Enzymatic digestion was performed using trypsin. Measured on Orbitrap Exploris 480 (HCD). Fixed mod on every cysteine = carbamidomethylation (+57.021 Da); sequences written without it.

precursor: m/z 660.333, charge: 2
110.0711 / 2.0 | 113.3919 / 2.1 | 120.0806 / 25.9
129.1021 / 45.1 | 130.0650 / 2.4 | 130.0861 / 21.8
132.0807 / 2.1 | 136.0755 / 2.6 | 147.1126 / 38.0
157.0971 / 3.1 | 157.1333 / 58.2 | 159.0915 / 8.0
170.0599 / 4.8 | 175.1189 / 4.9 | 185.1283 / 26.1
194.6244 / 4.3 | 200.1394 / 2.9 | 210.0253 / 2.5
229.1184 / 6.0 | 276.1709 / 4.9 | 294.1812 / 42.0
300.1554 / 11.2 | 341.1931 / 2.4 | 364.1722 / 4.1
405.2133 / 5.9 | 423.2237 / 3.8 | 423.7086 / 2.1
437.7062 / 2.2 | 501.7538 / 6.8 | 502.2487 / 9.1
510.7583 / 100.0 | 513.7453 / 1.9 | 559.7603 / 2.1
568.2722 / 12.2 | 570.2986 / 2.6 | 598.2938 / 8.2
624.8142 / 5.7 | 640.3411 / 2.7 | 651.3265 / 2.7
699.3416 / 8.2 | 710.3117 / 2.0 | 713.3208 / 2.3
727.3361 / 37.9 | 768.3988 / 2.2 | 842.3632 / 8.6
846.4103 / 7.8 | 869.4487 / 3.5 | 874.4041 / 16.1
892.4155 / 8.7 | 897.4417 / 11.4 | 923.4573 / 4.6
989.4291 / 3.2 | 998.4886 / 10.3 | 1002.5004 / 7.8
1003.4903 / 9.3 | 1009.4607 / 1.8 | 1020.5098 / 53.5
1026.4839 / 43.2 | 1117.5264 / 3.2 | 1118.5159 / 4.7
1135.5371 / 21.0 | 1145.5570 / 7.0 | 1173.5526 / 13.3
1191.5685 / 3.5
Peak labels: 147.1126 -> y1 +K, 294.1812 -> y2 +F, 423.2237 -> y3 +E, 923.4573 -> y7, 1020.5098 -> y8 +P, 510.7583 -> y8^2+, 1135.5371 -> y9 +D, 568.2722 -> y9^2+, 624.8142 -> y10^2+ +L, 185.1283 -> b2 +AL, 300.1554 -> b3 +D, 640.3411 -> b6 +PSR, 768.3988 -> b7 +Q, 897.4417 -> b8 +E, 1026.4839 -> b9 +E, 513.7453 -> b9^2+, 1173.5526 -> b10 +F, 129.1021 -> y1-H2O, 130.0861 -> y1-NH3, 276.1709 -> y2-H2O, 405.2133 -> y3-H2O, 1002.5004 -> y8-H2O, 1003.4903 -> y8-NH3, 501.7538 -> y8-H2O^2+, 502.2487 -> y8-NH3^2+, 1117.5264 -> y9-H2O, 1118.5159 -> y9-NH3, 559.7603 -> y9-NH3^2+, 1009.4607 -> b9-NH3, 157.1333 -> a2, 869.4487 -> a8, 998.4886 -> a9, 1145.5570 -> a10, 651.3265 -> prec-H2O^2+, 229.1184 -> internal LD, 341.1931 -> internal PSR, 598.2938 -> internal PSRQE, 727.3361 -> internal PSRQEE, 120.0806 -> F immonium
Best candidate: ALDPSRQEEFK
Confidence: confident
Competing matches: n/a
Modifications: none
Elemental formula: C57H90N16O20
Explained intensity: 86%
Bonds covered: 9 of 10
Measured neutral mass: 1318.651 Da
Specificity: one end was not made by the enzyme
Order not shown by the fragments: S5-R6